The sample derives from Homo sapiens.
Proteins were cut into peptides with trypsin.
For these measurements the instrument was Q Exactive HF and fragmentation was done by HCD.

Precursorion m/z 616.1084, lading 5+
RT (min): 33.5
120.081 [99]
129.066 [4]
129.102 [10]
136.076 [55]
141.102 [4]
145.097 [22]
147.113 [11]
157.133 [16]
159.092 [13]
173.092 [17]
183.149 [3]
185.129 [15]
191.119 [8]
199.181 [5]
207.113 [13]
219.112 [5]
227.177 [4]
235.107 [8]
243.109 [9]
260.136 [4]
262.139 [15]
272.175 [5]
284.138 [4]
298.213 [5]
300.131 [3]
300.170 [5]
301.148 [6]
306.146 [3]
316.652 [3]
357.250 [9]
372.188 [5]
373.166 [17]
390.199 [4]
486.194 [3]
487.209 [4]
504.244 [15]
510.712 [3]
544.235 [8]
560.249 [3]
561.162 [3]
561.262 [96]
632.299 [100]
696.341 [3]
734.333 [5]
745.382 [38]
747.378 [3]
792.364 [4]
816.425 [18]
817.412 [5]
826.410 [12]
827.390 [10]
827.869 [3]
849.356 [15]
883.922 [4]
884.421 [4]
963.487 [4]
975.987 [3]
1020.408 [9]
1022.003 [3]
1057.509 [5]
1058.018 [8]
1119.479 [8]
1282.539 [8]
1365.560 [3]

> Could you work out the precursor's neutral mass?
3075.506 Da, where the mass equals 5 times (m/z − 1.00728).

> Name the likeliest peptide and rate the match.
{"TAQEGDHGSHVYTKALLAYAFALAGNQDK": "99%"}

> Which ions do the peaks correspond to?
120.081 imm(F); 129.066 internal AG; 129.102 y1-H2O; 136.076 imm(Y); 145.097 a2; 147.113 y1; 157.133 internal AL-CO; 173.092 b2; 185.129 internal AL; 191.119 internal AF-CO; 199.181 internal LL-CO; 207.113 internal AY-CO; 219.112 internal AF; 227.177 internal LL; 235.107 internal AY; 243.109 internal NQ; 262.139 y2; 298.213 internal ALL; 300.131 internal GNQ; 301.148 b3; 306.146 internal AYA; 316.652 y6(2+); 372.188 y3-H2O; 373.166 y3-NH3; 390.199 y3; 487.209 b5; 504.244 y4; 510.712 b10(2+); 544.235 y5-NH3; 560.249 b11(2+); 561.262 y5; 632.299 y6; 745.382 y7; 816.425 y8; 963.487 y9; 1020.408 b10; 1022.003 b19(2+); 1057.509 b20(2+); 1058.018 b20(2+) iso1; 1119.479 b11; 1282.539 b12; 1365.560 b13-H2O

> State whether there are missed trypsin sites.
1, namely after K14.

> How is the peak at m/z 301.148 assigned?
The signal at m/z 301.148 corresponds to b3, namely the first 3 residues (TAQ), charge 1+.

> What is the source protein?
Alpha-2-macroglobulin (A2M, P01023), residues 1134 to 1162.